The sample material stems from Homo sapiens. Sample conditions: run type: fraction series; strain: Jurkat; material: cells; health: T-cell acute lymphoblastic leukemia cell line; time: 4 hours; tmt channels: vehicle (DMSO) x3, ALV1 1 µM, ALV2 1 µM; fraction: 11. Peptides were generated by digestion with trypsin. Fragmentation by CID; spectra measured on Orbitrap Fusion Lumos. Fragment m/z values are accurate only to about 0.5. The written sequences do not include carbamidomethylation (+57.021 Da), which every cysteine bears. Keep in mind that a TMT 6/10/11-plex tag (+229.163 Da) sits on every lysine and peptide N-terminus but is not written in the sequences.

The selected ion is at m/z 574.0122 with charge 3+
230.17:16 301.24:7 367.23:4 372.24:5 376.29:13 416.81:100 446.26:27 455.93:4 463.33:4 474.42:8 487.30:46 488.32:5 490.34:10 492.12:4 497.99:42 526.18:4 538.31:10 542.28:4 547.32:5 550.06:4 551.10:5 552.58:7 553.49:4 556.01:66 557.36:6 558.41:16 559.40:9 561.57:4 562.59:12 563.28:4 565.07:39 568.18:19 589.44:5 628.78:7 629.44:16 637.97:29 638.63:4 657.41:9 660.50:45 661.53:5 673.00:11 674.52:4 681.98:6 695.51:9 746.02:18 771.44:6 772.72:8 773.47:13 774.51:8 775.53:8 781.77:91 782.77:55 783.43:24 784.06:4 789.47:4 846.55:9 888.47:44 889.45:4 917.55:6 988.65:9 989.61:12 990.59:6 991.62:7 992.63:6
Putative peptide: TDQAQDVKK
Confidence in the match: 0.99
PTMs: only the fixed ones
Precursor mass error: +0.7 ppm
Explained intensity: 34%
Bonds covered: 6 of 8
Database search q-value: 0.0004
Source protein: Signal recognition particle 9 kDa protein (SRP9, P49458)
Protein positions: 53-61
Taxon: Homo sapiens
Measured neutral mass: 1719.015 Da
Order not fixed by the main ion series: Q3-A4, V7-K8
Matched peaks:
376.29: y(1)
416.81: y(3)²⁺
446.26: b(2)
474.42: y(4)²⁺
538.31: y(5)²⁺
557.36: b(3)-NH3
565.07: y(6)-H2O²⁺
568.18: p-H2O³⁺
637.97: y(7)²⁺
673.00: b(8)²⁺
695.51: y(8)²⁺
773.47: b(5)
774.51: b(5)+i
888.47: b(6)
889.45: b(6)+i